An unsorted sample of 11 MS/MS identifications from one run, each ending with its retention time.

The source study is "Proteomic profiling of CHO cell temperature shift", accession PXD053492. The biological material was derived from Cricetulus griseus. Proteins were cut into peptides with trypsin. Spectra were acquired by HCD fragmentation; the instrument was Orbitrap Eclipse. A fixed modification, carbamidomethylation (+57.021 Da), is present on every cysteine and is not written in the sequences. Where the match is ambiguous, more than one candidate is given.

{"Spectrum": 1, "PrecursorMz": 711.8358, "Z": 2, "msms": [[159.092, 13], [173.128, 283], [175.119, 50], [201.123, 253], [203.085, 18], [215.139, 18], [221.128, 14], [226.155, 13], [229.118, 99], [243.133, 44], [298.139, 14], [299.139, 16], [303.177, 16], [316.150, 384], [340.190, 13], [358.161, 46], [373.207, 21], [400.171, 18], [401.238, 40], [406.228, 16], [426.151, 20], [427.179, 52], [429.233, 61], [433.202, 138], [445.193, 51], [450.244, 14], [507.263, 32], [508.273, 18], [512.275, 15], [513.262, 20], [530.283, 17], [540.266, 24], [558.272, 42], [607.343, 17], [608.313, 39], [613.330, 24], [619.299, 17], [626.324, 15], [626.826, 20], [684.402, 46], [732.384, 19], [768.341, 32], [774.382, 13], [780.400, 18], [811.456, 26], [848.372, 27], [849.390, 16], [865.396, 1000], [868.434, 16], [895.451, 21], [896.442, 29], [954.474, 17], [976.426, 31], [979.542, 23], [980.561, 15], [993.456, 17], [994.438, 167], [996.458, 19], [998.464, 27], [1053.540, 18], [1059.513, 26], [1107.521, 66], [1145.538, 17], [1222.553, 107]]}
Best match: SLDLEPCTGFQR
Confidence: very strong, 99%
Next best: none found
Fragment assignments: 173.128 (a2+), 175.119 (y1+), 201.123 (b2+), 215.139 (internal LE-CO), 229.118 (internal LD), 243.133 (internal LE), 298.139 (b3-H2O+), 303.177 (y2+), 316.150 (b3+), 358.161 (internal DLE), 401.238 (a4+), 429.233 (b4+), 433.202 (y7++), 450.244 (y3+), 507.263 (y4+), 530.283 (a5+), 540.266 (b5-H2O+), 558.272 (b5+), 608.313 (y5+), 768.341 (y6+), 848.372 (y7-NH3+), 865.396 (y7+), 976.426 (y8-H2O+), 994.438 (y8+), 1107.521 (y9+), 1222.553 (y10+)
Another precursor seems to contribute: M[+15.9949]MFMSSATAFQR, 2+, precursor 712.31. Ions: 426.151 (b3+), 780.400 (y7+), 998.464 (y9+), 1145.538 (y10+)
tR = 76.0 min

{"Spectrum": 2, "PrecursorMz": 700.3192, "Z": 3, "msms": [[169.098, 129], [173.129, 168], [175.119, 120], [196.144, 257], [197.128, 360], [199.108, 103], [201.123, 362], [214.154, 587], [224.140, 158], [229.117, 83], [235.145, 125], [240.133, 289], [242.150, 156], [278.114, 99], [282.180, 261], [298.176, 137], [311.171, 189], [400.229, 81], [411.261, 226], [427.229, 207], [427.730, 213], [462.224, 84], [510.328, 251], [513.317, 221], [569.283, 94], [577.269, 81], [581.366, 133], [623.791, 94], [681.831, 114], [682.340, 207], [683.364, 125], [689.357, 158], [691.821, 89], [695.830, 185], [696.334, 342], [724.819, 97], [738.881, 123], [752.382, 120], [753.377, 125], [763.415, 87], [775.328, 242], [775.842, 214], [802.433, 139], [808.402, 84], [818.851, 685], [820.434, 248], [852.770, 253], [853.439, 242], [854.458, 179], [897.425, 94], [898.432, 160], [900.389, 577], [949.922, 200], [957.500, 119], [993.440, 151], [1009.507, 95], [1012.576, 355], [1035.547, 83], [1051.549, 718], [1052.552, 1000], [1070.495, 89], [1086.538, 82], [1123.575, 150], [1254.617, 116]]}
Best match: LSVYSTSDCEHGMASVISR
Confidence: very strong, 99%
Next best: none found
Fragment assignments: 173.129 (a2+), 175.119 (y1+), 201.123 (b2+), 282.180 (b3-H2O+), 623.791 (y11++), 724.819 (y13++), 763.415 (y7+), 802.433 (y8-H2O+), 818.851 (y15++), 820.434 (y8+), 900.389 (y16++), 949.922 (y17++), 957.500 (y9+), 993.440 (y18++), 1086.538 (y10+)
tR = 70.4 min

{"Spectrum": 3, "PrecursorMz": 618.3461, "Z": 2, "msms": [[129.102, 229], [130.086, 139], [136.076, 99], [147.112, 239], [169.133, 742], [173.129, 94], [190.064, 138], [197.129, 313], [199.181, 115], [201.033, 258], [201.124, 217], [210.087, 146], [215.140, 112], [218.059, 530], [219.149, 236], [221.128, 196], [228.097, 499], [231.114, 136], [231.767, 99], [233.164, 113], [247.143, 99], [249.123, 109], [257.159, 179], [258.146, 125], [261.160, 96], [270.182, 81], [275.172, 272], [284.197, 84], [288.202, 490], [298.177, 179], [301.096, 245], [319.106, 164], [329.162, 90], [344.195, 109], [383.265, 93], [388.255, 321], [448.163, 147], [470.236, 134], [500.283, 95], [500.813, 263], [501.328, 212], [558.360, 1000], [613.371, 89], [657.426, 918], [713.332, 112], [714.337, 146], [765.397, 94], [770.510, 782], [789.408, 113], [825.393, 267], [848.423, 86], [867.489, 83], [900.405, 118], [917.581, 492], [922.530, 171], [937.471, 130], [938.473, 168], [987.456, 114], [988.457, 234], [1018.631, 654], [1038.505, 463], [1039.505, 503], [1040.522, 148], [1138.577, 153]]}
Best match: GCTFLVGLIQK
Confidence: very strong, 99%
Next best: none found
Fragment assignments: 129.102 (y1-H2O+), 130.086 (y1-NH3+), 147.112 (y1+), 190.064 (a2+), 218.059 (b2+), 221.128 (internal TF-CO), 231.114 (internal TF-H2O), 233.164 (internal FL-CO), 249.123 (internal TF), 257.159 (y2-H2O+), 258.146 (y2-NH3+), 261.160 (internal FL), 270.182 (internal LVG), 275.172 (y2+), 284.197 (internal GLI), 301.096 (b3-H2O+), 319.106 (b3+), 383.265 (internal LVGL), 388.255 (y3+), 448.163 (b4-H2O+), 500.813 (y9-H2O++), 558.360 (y5+), 657.426 (y6+), 770.510 (y7+), 848.423 (b8+), 917.581 (y8+), 1018.631 (y9+)
tR = 95.4 min

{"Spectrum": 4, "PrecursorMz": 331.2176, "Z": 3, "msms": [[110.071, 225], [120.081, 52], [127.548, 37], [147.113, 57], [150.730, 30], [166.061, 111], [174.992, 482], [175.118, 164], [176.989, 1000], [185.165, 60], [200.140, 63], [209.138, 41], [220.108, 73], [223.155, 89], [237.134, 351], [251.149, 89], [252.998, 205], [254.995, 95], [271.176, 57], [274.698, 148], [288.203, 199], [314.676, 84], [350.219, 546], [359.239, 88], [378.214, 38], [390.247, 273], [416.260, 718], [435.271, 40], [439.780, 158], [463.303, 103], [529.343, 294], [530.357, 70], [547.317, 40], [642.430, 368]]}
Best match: LVHIIGALR
Confidence: very strong, 99%
Next best: none found
Fragment assignments: 110.071 (H immonium), 175.118 (y1+), 185.165 (a2+), 209.138 (internal VH-CO), 223.155 (internal HI-CO), 237.134 (internal VH), 251.149 (internal HI), 271.176 (y2-NH3+), 288.203 (y2+), 350.219 (b3+), 359.239 (y3+), 390.247 (y7++), 416.260 (y4+), 439.780 (y8++), 463.303 (b4+), 529.343 (y5+), 642.430 (y6+)
tR = 57.9 min

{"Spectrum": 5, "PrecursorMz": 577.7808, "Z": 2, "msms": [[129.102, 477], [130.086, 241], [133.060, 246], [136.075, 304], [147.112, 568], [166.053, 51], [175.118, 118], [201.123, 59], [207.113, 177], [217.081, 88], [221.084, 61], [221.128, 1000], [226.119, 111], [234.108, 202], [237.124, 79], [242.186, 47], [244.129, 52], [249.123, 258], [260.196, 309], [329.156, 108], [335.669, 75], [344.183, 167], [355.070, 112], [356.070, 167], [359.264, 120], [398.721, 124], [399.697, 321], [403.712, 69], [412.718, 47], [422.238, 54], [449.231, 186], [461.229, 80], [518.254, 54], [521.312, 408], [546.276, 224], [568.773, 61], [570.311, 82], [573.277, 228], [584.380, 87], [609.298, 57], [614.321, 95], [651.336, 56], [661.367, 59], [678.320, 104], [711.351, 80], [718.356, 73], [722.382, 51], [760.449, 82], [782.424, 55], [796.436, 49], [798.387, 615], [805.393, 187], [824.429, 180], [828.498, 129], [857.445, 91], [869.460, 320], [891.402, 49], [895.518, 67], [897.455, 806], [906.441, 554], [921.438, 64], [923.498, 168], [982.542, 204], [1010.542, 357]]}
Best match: TFTSEDDLVK
Confidence: strong, 95%
Next best: none found
Fragment assignments: 129.102 (y1-H2O+), 130.086 (y1-NH3+), 147.112 (y1+), 221.128 (a2+), 249.123 (b2+), 359.264 (y3+), 518.254 (y9-H2O++), 568.773 (prec-H2O++), 718.356 (y6+), 805.393 (y7+), 906.441 (y8+)
tR = 57.0 min

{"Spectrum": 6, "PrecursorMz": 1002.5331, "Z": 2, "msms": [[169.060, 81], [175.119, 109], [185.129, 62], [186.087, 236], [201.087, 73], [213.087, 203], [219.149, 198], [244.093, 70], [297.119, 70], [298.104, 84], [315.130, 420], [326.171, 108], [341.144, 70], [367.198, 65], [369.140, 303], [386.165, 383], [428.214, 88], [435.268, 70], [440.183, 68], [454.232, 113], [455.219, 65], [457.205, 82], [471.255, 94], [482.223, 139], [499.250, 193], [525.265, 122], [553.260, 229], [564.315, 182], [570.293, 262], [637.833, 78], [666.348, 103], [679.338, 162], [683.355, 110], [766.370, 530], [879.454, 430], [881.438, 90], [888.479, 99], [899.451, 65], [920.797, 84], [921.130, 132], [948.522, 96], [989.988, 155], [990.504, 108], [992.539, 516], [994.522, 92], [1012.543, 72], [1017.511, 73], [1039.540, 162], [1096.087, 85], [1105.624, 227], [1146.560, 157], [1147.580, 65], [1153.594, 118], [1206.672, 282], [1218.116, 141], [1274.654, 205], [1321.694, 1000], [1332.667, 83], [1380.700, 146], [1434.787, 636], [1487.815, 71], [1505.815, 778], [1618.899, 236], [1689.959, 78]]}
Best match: ANEALAIDTLLISDELFR
Confidence: very strong, 98%
Next best: none found
Fragment assignments: 169.060 (b2-NH3+), 175.119 (y1+), 185.129 (internal AL), 186.087 (b2+), 201.087 (internal EA), 244.093 (internal NE), 297.119 (b3-H2O+), 298.104 (b3-NH3+), 315.130 (b3+), 369.140 (b4-NH3+), 386.165 (b4+), 428.214 (internal NEAL), 435.268 (y3+), 471.255 (a5+), 482.223 (b5-NH3+), 499.250 (b5+), 553.260 (b6-NH3+), 564.315 (y4+), 570.293 (b6+), 666.348 (b7-NH3+), 679.338 (y5+), 766.370 (y6+), 879.454 (y7+), 881.438 (b9-H2O+), 899.451 (b9+), 992.539 (y8+), 994.522 (b10-H2O+), 1012.543 (b10+), 1105.624 (y9+), 1206.672 (y10+), 1321.694 (y11+), 1434.787 (y12+), 1487.815 (y13-H2O+), 1505.815 (y13+), 1618.899 (y14+), 1689.959 (y15+)
tR = 136.3 min

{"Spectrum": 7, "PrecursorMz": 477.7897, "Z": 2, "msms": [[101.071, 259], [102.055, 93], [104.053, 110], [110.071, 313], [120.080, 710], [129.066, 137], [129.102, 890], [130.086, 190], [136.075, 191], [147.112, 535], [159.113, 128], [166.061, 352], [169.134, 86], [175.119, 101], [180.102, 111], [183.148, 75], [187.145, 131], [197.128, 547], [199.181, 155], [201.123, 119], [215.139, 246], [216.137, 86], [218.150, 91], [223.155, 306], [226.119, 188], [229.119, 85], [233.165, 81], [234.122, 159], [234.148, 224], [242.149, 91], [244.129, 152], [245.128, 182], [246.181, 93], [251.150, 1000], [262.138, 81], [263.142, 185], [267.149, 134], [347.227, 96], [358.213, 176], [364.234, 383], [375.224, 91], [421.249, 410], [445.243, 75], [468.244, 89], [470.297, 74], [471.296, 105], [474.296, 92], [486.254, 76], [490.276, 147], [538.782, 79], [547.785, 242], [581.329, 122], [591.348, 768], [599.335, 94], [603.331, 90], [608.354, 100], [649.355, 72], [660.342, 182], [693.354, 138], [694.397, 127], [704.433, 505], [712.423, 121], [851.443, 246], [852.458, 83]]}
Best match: IHIPFISK
Confidence: very strong, 99%
Next best: none found
Fragment assignments: 110.071 (H immonium), 120.080 (F immonium), 129.102 (y1-H2O+), 130.086 (y1-NH3+), 147.112 (y1+), 201.123 (internal IS), 223.155 (a2+), 245.128 (internal PF), 251.150 (b2+), 347.227 (y3+), 358.213 (internal IPF), 364.234 (b3+), 421.249 (y7++), 445.243 (internal PFIS), 471.296 (internal IPFI), 591.348 (y5+), 608.354 (b5+), 704.433 (y6+)
tR = 76.6 min

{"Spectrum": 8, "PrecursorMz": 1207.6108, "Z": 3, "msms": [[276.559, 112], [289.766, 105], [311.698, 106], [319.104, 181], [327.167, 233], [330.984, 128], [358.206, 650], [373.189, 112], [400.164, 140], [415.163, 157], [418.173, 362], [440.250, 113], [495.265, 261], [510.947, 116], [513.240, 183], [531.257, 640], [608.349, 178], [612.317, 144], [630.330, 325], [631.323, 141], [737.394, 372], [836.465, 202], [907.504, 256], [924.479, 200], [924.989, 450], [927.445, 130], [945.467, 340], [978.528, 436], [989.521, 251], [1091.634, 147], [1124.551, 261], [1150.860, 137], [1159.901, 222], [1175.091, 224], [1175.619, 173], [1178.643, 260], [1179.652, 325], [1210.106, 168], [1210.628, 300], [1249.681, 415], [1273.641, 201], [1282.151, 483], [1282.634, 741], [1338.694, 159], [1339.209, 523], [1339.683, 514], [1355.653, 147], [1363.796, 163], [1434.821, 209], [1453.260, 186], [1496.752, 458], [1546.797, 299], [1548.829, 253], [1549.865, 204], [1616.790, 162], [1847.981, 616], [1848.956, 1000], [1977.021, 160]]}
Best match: SACVLVSDILGSATGDVQPAMDAIASLAAVELHPGGK
Confidence: very strong, 99%
Next best: none found
Fragment assignments: 319.104 (b3+), 358.206 (y4+), 373.189 (internal CVL), 400.164 (b4-H2O+), 415.163 (internal PAMD), 418.173 (b4+), 495.265 (y5+), 513.240 (b5-H2O+), 531.257 (b5+), 608.349 (y6+), 612.317 (b6-H2O+), 630.330 (b6+), 737.394 (y7+), 836.465 (y8+), 907.504 (y9+), 924.479 (y19++), 927.445 (b9-H2O+), 945.467 (b9+), 978.528 (y10+), 1091.634 (y11+), 1178.643 (y12+), 1179.652 (y12+ isotope), 1210.106 (y25++), 1249.681 (y13+), 1273.641 (b13+), 1282.151 (y27++), 1338.694 (y28++), 1548.829 (y16+), 1847.981 (y19+)
tR = 140.6 min

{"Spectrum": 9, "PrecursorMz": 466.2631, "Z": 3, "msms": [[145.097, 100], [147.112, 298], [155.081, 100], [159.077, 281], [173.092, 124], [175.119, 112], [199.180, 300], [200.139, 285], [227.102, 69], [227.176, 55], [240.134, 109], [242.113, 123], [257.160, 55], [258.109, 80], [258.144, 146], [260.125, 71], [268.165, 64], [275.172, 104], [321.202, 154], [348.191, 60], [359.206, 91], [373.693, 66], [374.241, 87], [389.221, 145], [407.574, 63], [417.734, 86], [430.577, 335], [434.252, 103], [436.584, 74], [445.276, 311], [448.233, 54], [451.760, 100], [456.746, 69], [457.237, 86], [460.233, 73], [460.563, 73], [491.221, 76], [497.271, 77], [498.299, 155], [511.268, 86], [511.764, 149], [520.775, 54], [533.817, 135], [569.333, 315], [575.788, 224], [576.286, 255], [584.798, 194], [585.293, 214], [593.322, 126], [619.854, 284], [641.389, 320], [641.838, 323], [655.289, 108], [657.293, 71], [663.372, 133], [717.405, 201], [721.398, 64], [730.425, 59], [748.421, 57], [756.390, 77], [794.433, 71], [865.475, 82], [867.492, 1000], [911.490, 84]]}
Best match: ASTAAKPEPVAVQK
Confidence: very strong, 99%
Next best: none found
Fragment assignments: 145.097 (internal TA-CO), 147.112 (y1+), 155.081 (internal TA-H2O), 159.077 (b2+), 173.092 (internal TA), 200.139 (internal AK), 227.102 (internal PE), 242.113 (b3-H2O+), 257.160 (y2-H2O+), 258.144 (y2-NH3+), 260.125 (b3+), 268.165 (internal PVA), 275.172 (y2+), 321.202 (y6++), 374.241 (y3+), 434.252 (y8++), 445.276 (y4+), 498.299 (y9++), 533.817 (y10++), 569.333 (y11++), 619.854 (y12++), 641.389 (y6+), 663.372 (y13++), 756.390 (b8+), 867.492 (y8+)
tR = 25.8 min

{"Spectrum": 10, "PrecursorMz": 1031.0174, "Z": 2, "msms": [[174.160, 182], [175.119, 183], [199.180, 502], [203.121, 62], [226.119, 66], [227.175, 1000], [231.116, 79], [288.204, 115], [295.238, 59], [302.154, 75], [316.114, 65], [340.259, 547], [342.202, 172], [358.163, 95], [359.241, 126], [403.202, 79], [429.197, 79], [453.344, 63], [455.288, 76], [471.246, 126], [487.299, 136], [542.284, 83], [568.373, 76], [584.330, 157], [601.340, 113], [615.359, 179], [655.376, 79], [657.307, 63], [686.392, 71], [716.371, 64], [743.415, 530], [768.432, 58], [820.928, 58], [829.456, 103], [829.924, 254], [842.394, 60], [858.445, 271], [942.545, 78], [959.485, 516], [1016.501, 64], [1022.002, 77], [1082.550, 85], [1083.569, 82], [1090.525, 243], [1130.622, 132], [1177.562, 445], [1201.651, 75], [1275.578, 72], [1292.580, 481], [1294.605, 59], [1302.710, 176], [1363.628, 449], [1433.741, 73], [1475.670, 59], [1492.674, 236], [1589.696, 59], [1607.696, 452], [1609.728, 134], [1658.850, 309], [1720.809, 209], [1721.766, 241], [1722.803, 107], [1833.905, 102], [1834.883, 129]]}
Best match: MVATPQMTASTILDGVNVGR
Confidence: strong, 90%
Next best: none found
Fragment assignments: 175.119 (y1+), 203.121 (a2+), 231.116 (b2+), 302.154 (b3+), 403.202 (b4+), 601.340 (y6+), 716.371 (y7+), 820.928 (y16-H2O++), 829.456 (y8+), 829.924 (y16++), 842.394 (b8-H2O+), 942.545 (y9+), 1130.622 (y11+), 1201.651 (y12+), 1302.710 (y13+), 1433.741 (y14+), 1658.850 (y16+)
Another precursor seems to contribute: IIILDEADSMTDGAQQALR, 2+, precursor 1030.52. Ions: 227.175 (b2+), 288.204 (y2+), 340.259 (b3+), 359.241 (y3+), 453.344 (b4+), 487.299 (y4+), 568.373 (b5+), 615.359 (y5+), 686.392 (y6+), 743.415 (y7+), 858.445 (y8+), 959.485 (y9+), 1090.525 (y10+), 1177.562 (y11+), 1363.628 (y13+), 1492.674 (y14+), 1607.696 (y15+)
tR = 105.0 min

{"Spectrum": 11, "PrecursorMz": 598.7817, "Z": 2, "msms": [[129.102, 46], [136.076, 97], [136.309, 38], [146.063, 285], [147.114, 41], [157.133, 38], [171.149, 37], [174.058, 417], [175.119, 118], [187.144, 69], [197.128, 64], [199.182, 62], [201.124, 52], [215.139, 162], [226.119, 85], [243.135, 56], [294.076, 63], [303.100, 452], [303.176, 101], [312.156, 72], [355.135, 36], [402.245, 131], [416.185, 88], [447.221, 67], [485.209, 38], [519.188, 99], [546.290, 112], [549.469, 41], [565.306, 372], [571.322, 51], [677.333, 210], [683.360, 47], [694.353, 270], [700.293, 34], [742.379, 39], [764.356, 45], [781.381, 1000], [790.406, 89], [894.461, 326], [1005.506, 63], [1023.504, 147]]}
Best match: [+42.0106]-MELSEYVQR
Confidence: very strong, 99%
Next best: none found
Fragment assignments: 136.076 (Y immonium), 146.063 (a1+), 174.058 (b1+), 175.119 (y1+), 201.124 (internal LS), 215.139 (internal EL-CO), 243.135 (internal EL), 303.100 (b2+), 303.176 (y2+), 402.245 (y3+), 416.185 (b3+), 485.209 (b4-H2O+), 565.306 (y4+), 677.333 (y5-NH3+), 694.353 (y5+), 764.356 (y6-NH3+), 781.381 (y6+), 894.461 (y7+), 1005.506 (y8-H2O+), 1023.504 (y8+)
tR = 101.5 min